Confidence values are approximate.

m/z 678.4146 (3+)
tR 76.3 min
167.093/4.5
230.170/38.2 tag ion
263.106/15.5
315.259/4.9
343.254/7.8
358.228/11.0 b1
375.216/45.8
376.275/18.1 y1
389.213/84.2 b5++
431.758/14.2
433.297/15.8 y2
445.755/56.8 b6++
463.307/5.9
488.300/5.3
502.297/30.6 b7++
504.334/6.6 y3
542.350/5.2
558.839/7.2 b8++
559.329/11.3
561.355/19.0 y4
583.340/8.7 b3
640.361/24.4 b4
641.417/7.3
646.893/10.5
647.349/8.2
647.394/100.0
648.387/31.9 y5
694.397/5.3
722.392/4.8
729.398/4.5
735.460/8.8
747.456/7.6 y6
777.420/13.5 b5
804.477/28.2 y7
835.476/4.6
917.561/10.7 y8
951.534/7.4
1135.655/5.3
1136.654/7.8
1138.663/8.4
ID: (tmt)-QPQGHLLLIGVSGAGK(tmt)
Confidence in the match: 99%
Could also be: none close
Precursor error: +1.0 ppm
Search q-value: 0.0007
From protein: Dynein heavy chain, cytoplasmic (Dhc64C, P37276)
Protein positions: 2913-2928
Taxon: Drosophila melanogaster
Order not fixed by the main ion series: P2-Q3

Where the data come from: Origin (species): Drosophila melanogaster. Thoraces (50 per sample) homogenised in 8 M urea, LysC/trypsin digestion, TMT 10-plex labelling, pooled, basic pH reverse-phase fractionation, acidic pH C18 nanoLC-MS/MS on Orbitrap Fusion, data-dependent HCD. Sample details: run type: fraction series; strain: w1118; material: thorax (skeletal muscle), male; mixed conditions: age 1 week and 8 weeks; fraction: 7. The peptides result from digestion with trypsin. MS instrument: Orbitrap Fusion | fragmentation: HCD.